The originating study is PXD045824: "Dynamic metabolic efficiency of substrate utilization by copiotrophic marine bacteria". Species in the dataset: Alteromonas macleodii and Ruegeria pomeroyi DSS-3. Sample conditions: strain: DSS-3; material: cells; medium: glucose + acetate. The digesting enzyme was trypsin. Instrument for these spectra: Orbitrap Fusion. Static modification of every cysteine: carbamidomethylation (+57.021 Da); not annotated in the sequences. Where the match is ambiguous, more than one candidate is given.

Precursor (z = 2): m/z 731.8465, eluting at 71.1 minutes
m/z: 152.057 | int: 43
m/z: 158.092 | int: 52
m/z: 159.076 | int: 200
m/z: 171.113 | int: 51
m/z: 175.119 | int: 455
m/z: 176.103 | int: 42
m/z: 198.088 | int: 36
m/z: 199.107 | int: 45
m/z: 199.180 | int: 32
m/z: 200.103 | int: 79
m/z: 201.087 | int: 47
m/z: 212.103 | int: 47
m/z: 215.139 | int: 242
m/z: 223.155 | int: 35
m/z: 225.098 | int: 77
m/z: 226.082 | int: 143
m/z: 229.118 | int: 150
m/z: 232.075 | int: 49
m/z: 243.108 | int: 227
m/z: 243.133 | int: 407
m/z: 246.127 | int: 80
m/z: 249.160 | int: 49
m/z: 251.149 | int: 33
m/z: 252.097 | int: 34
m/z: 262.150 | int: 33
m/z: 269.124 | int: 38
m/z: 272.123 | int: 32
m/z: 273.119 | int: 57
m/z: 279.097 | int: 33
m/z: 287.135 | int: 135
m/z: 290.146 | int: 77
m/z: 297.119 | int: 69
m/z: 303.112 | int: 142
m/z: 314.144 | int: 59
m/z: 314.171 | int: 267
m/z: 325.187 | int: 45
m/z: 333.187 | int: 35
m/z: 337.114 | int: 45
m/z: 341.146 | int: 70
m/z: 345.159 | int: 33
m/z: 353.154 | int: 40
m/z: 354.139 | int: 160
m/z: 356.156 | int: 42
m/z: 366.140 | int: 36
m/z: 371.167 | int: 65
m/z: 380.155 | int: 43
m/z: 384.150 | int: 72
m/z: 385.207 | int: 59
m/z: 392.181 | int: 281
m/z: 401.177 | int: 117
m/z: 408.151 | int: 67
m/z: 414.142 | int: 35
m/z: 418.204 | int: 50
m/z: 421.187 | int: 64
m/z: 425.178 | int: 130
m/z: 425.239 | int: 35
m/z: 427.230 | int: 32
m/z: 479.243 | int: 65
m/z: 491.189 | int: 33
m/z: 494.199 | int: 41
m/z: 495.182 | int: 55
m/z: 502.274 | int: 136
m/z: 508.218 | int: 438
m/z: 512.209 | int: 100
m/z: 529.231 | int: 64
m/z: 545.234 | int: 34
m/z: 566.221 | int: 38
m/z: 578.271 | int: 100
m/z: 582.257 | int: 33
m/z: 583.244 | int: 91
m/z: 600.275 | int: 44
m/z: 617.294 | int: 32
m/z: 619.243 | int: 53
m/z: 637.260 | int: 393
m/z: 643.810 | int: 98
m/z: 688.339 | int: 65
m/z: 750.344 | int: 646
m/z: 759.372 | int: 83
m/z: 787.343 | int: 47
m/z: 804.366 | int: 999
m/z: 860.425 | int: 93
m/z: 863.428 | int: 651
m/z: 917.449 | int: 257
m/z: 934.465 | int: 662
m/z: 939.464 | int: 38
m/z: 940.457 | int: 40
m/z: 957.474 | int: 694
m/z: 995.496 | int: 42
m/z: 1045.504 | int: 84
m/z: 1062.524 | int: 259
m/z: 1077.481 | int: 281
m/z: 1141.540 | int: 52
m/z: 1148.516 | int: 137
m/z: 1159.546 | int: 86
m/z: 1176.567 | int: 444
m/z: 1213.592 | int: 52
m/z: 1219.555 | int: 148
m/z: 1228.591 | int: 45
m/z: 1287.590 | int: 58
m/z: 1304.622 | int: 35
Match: SAQNQALLESMDR
Certainty: 90%
Close rivals: nothing close
Molecular formula: C58H99N19O23S; Monoisotopic mass: 1461.6882 Da; Precursor error: -6.7 ppm; Share of listed intensity explained: 51%; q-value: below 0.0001; Species: Ruegeria pomeroyi
Labelled peaks: y1-NH3+ = 158.09; b2+ = 159.08; y1+ = 175.12; int AQ = 200.10; int LE-CO = 215.14; int QN = 243.11; int LE = 243.13; b3-H2O+ = 269.12; y2-NH3+ = 273.12; b3+ = 287.14; y2+ = 290.15; int AQN = 314.14; int QNQ = 371.17; b4-NH3+ = 384.15; b4+ = 401.18; y3+ = 421.19; int NQAL = 427.23; y4-NH3+ = 491.19; y4+ = 508.22; b5-NH3+ = 512.21; b5+ = 529.23; b6-H2O+ = 582.26; b6-NH3+ = 583.24; b6+ = 600.28; y5+ = 637.26; y11-H2O++ = 643.81; y12++ = 688.34; y6+ = 750.34; y7+ = 863.43; y8+ = 934.47; y9-NH3+ = 1045.50; y9+ = 1062.52; y10-NH3+ = 1159.55; y10+ = 1176.57; y11-NH3+ = 1287.59; y11+ = 1304.62
Probable second peptide in the scan: LDYLPTAADQQAR, charge 2, m/z 731.37; its peaks: b2+ = 229.12; b3+ = 392.18; y4+ = 502.27; y7+ = 759.37; y8+ = 860.43; y9+ = 957.47